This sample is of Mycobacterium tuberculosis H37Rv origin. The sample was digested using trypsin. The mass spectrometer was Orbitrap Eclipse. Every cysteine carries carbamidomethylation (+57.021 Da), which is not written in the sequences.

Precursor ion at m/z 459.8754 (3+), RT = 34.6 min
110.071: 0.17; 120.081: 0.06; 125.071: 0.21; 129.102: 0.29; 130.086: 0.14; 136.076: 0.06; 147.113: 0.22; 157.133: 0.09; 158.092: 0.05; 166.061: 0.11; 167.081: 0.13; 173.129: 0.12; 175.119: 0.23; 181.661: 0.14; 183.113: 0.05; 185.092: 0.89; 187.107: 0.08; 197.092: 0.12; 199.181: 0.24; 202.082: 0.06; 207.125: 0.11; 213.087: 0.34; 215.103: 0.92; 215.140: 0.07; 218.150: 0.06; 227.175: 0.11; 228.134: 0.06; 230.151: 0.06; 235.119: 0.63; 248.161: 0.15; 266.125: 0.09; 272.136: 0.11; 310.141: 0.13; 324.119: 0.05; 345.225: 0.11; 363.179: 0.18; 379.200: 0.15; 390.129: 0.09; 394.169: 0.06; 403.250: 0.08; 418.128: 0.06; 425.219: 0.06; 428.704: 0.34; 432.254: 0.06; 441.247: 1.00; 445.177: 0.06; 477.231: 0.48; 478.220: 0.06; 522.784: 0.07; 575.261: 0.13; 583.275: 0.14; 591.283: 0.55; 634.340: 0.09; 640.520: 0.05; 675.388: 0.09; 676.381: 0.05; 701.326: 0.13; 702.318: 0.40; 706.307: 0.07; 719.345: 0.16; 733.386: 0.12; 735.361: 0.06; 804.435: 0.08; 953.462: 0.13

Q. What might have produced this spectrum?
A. DPPDPHQPDMTK (very strong)

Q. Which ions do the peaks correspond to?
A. 110.071 imm H | 129.102 y1-H2O | 130.086 y1-NH3 | 147.113 y1 | 185.092 a2 | 207.125 int. PH-CO | 213.087 b2 | 230.151 y2-H2O | 235.119 int. PH | 248.161 y2 | 266.125 int. HQ | 310.141 b3 | 363.179 int. PHQ | 379.200 y3 | 394.169 b7 2+ | 428.704 y7 2+ | 445.177 int. PDMT | 477.231 y8 2+ | 575.261 int. PDPHQ | 583.275 y10 2+ | 591.283 y5 | 701.326 y6-H2O | 702.318 y6-NH3 | 719.345 y6 | 953.462 y8

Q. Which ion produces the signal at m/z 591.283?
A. Peak at m/z 591.283, assigned y5: the last 5 residues (PDMTK), charge 1+.

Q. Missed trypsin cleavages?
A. It has none.

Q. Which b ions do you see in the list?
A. b2, b3 and b7.

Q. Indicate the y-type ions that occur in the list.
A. y1, y2, y3, y5, y6, y7, y8 and y10.